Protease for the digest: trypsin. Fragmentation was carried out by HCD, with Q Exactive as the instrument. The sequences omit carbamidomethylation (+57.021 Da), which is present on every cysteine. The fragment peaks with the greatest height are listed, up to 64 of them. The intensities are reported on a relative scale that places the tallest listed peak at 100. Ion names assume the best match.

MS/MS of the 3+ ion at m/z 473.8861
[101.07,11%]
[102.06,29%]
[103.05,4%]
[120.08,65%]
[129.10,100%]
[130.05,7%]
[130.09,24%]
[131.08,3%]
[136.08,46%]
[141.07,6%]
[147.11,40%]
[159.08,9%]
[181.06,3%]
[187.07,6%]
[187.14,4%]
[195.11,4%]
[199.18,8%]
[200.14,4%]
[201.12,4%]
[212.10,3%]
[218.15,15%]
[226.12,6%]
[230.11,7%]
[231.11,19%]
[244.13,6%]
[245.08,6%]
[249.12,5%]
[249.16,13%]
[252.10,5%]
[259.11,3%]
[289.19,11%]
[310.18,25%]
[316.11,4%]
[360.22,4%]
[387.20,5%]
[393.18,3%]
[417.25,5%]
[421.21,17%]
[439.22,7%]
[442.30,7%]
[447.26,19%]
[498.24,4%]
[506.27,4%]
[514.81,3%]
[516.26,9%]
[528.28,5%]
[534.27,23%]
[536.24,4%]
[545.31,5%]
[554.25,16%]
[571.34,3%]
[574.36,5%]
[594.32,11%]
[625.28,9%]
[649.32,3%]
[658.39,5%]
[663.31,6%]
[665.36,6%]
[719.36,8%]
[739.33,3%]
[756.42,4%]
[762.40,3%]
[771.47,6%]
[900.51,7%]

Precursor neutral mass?
Mass (neutral) 1418.636 Da, computed as (m/z − 1.00728) × 3.

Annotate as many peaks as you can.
{"a1": 102.06, "imm. F": 120.08, "y1-H2O": 129.10, "y1-NH3": 130.09, "imm. Y": 136.08, "y1": 147.11, "int AD-CO": 159.08, "int AD": 187.07, "int DE": 245.08, "a2": 249.12, "b2-H2O": 259.11, "y2": 310.18, "int ADE": 316.11, "b3-H2O": 387.20, "y3-H2O": 421.21, "y3": 439.22, "b4-H2O": 534.27, "y4-H2O": 536.24, "y4": 554.25, "y5": 625.28, "b5-H2O": 663.31, "y6": 739.33}

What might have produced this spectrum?
EFKFENADEYK (0.99)

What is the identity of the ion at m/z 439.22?
mz=439.22; ion=y3; description=the last 3 residues (EYK), charge 1+

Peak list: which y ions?
y1, y2, y3, y4, y5 and y6.

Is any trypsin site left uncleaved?
The chain stayed uncut after K3, which makes 1.

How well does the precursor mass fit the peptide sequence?
m/z calculated: 473.8857. Resulting error: +0.7 ppm.